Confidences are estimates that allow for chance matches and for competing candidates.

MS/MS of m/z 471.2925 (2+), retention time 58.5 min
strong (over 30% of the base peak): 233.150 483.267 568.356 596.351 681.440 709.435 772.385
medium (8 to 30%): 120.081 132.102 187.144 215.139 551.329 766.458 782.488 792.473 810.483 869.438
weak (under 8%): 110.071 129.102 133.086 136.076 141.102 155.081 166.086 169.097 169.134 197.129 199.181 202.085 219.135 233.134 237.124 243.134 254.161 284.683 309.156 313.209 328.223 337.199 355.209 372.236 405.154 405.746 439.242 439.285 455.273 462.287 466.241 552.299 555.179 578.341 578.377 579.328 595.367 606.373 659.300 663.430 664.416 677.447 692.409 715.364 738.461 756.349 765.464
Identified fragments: 132.102 y1 +L | 233.150 y2 +T | 254.161 b2 +RP | 355.209 b3 +T | 483.267 b4 +Q | 596.351 b5 +L | 709.435 b6 +L | 810.483 b7 +T | 405.746 b7^2 | 215.139 y2-H2O | 328.223 y3-H2O | 337.199 b3-H2O | 466.241 b4-NH3 | 233.134 b4-H2O^2 | 578.341 b5-H2O | 579.328 b5-NH3 | 692.409 b6-NH3 | 792.473 b7-H2O | 455.273 a4 | 568.356 a5 | 681.440 a6 | 782.488 a7 | 462.287 precursor-H2O^2
Matches:
#1 RPTQLLTL: secure
Chemical formula: C42H76N12O12
Calculated mass: 940.5706 Da
Mass error: -0.1 ppm
Cleavages seen: 6 of 7
Protein match: Globoside alpha-1,3-N-acetylgalactosaminyltransferase 1 (GBGT1, Q8N5D6)

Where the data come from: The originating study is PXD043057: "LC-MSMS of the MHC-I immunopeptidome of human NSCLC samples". Sample organism: Homo sapiens. The sample: material: lung tumor tissue; clinical group: non-small cell lung carcinoma; extract: MHC class I immunoprecipitation (W6/32), eluted peptides. No digest: the peptides were measured without adding a protease. The instrument was orbitrap.